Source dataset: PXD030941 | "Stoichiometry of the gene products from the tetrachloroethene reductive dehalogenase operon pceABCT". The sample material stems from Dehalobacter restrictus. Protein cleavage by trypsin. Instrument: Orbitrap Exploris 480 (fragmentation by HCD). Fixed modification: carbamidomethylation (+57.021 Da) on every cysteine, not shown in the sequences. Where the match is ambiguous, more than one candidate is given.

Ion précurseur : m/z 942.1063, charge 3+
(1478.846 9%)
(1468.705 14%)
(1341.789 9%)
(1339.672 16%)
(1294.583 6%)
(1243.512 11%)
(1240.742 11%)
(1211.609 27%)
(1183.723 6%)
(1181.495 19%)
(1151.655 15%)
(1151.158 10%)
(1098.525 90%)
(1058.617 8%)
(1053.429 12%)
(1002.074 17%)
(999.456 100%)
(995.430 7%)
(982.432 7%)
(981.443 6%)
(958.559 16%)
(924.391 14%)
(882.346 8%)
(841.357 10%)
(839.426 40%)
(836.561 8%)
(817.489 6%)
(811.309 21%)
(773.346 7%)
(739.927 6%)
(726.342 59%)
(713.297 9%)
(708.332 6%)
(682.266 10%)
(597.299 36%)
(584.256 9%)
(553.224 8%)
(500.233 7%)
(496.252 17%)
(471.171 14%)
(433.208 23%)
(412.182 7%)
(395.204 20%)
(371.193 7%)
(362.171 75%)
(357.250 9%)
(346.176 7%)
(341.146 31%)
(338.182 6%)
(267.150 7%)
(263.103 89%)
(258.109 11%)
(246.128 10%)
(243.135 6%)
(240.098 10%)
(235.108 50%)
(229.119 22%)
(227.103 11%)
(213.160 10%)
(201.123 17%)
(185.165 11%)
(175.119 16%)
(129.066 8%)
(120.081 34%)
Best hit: DFVAPENPDEEIEQIVCIETTGYR, firm, 99%
Calculated monoisotopic mass: 2823.2909 Da | Mass error: +2.2 ppm | Intensity explained: 76% | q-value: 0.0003 | Protein: DUF3343 domain-containing protein (GQ588_13085, A0A857DLN3) | Stretches of unproven order: D1-F2, P5-N7, P8-E11
Labelled peaks: 999.456 [y8], 1098.525 [y9], 263.103 [b2], 362.171 [b3], 726.342 [y6], 235.108 [a2], 839.426 [y7], 597.299 [y5], 120.081 [imm(F)], 341.146 [internal PEN], 1211.609 [y10], 433.208 [b4], 395.204 [y3], 496.252 [y4], 1339.672 [y11], 175.119 [y1], 1468.705 [y12], 471.171 [internal PDEE], 258.109 [internal EQ], 1243.512 [b11], 185.165 [internal IV-CO], 227.103 [internal PE], 240.098 [internal EQ-H2O], 682.266 [internal PENPDE], 213.160 [internal IV], 584.256 [internal PDEEI], 713.297 [internal PDEEIE], 553.224 [internal PENPD], 371.193 [internal IEQ], 500.233 [y8^2+], 773.346 [b7], 412.182 [internal APEN], 982.432 [y8-NH3], 243.135 [internal EI], 338.182 [y2], 981.443 [y8-H2O], 708.332 [y6-H2O]